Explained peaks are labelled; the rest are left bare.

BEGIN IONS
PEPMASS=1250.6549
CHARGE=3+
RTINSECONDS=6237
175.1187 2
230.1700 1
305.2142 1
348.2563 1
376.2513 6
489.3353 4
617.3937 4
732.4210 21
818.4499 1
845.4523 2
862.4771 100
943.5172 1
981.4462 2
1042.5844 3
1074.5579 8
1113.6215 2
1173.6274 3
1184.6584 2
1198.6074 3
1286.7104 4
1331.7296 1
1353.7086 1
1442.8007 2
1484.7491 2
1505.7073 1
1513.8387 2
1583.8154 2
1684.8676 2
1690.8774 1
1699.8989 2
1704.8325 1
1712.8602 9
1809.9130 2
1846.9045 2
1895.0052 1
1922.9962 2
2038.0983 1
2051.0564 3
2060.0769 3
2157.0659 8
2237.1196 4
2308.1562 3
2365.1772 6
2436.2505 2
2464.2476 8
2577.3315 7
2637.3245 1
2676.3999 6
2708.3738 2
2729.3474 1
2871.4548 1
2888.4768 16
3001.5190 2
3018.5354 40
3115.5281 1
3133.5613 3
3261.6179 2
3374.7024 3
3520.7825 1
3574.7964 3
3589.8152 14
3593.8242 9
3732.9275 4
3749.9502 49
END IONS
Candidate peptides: unidentified
Observed mass: 3748.943 Da

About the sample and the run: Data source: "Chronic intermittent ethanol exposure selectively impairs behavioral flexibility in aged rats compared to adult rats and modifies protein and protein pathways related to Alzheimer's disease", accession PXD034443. In terms of species, the sample is from Rattus norvegicus. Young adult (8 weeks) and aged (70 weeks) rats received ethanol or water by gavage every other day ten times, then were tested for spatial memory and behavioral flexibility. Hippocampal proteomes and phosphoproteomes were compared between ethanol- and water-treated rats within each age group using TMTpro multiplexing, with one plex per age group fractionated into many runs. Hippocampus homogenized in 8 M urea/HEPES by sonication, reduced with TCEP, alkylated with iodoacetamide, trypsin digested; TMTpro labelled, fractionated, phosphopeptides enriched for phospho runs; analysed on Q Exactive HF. Experimental condition: material: hippocampus; time: aged (70 weeks old at start); tmt mix: ethanol gavage and water gavage rats; fraction: 2. Enzyme: trypsin. The instrument was Q Exactive HF.